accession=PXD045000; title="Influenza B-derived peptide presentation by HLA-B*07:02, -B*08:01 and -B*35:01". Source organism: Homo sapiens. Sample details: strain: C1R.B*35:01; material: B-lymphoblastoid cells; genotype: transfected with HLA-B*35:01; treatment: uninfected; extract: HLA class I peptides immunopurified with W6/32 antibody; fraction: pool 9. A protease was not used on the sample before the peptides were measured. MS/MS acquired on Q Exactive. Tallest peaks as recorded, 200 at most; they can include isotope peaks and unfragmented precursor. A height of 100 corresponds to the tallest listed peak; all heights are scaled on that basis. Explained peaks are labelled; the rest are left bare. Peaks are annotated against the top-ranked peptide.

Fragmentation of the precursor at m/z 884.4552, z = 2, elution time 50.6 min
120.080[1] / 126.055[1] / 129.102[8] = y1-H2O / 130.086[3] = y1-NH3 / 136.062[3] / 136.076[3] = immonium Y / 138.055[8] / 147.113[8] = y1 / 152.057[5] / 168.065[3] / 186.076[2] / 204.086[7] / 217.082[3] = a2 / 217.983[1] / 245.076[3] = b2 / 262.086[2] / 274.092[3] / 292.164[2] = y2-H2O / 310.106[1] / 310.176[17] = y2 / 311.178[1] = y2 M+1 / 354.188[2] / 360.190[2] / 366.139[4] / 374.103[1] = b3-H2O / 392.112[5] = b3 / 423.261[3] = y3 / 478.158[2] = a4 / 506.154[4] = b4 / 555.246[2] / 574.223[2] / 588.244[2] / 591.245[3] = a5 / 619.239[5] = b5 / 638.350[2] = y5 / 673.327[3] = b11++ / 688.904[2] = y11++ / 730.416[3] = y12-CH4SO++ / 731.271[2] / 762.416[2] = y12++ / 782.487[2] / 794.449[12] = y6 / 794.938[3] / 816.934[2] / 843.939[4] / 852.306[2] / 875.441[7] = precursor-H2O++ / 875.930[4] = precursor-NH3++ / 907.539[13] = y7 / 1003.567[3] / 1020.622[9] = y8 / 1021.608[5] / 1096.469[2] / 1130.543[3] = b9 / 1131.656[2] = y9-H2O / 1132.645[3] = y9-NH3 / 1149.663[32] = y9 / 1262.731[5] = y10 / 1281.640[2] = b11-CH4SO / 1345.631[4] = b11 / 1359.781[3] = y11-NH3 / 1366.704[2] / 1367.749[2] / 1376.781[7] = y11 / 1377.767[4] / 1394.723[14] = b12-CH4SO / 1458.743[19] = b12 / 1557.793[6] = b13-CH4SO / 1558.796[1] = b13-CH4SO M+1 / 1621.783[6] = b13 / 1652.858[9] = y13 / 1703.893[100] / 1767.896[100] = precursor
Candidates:
1. DEM(+15.99)NIEIIRNTLYK	0.99
Elemental formula: C76H126N20O26S
Calculated mass: 1766.8873 Da
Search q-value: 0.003
From protein: V-type proton ATPase subunit d 1 (ATP6V0D1, P61421)
Residues: 174-187
Protein's organism: Homo sapiens
Precursor neutral mass: 1766.896 Da
Residues whose order the peaks leave open: N10-T11